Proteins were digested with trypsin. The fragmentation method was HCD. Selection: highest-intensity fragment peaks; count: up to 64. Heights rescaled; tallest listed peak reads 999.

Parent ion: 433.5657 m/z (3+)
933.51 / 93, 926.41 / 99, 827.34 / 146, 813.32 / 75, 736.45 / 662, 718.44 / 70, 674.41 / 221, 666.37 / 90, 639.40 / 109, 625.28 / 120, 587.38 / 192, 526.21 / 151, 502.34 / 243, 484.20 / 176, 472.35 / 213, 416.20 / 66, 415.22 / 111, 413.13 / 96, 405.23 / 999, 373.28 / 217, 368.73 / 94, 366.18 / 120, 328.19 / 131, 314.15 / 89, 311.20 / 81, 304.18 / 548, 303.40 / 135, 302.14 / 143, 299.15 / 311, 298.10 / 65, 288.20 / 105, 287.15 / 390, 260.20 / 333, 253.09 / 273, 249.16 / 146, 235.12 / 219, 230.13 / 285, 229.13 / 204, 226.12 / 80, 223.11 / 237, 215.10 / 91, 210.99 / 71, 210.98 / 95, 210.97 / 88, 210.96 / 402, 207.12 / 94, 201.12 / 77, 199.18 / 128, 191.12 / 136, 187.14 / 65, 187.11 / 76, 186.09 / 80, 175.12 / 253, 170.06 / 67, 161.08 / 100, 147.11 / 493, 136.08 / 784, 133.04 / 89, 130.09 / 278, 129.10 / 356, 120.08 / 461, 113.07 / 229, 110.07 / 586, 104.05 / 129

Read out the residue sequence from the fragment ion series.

Precursor m/z 433.5657, charge 3+, neutral mass 1297.675 Da.

From the C-terminus, the y series, with water plus one proton (19.018) as its origin:
y1 147.11: +128.09 = K
y2 260.20: +113.09 = L/I
y3 373.28: +113.08 = L/I
y4 472.35: +99.07 = V
y5 587.38: +115.03 = D
y6 674.41: +87.03 = S
y8 933.51: +259.10 = a gap that may be C(+57.02) + V, or M + Q (this step gives no order)
What is left from the last y ion to MH+: 365.17 = a gap (residues unknown)

In the b series, reading runs from the N-terminus and begins at a proton (1.007):
b? 366.18: +365.17 = a gap (residues unknown)
b? 526.21: +160.03 = C(+57.02)
b? 625.28: +99.07 = V
b? 827.34: +202.06 = a gap that may be A + M, or D + S (this step gives no order)
b? 926.41: +99.07 = V
Last b -> MH+ - H2O (whole peptide): 354.26 = a gap (residues unknown)

Reading, N- to C-terminus: [365.17 Da]C(+57.02)VSDVLLK (unresolved stretches are given as masses). Leu and Ile weigh the same, so both are written L.

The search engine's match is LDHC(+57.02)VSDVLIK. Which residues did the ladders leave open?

The gap of 365.17 is LDH, calculated 365.170.
Calculated mass 1297.670 Da; observed 1297.675 Da.

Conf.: 99%
Peak identities: 147.11 = y1 +K, 260.20 = y2 +I, 373.28 = y3 +L, 187.14 = y3^2+, 472.35 = y4 +V, 587.38 = y5 +D, 674.41 = y6 +S, 933.51 = y8 +C(+57.02)V, 366.18 = b3 +LDH, 526.21 = b4 +C(+57.02), 625.28 = b5 +V, 827.34 = b7 +SD, 926.41 = b8 +V, 129.10 = y1-H2O, 130.09 = y1-NH3, 201.12 = a2, 302.14 = internal VSD, 328.19 = internal DVL, 413.13 = internal DHC(+57.02), 415.22 = internal SDVL, 484.20 = internal HC(+57.02)VS, 110.07 = immonium H, 133.04 = immonium C(cam)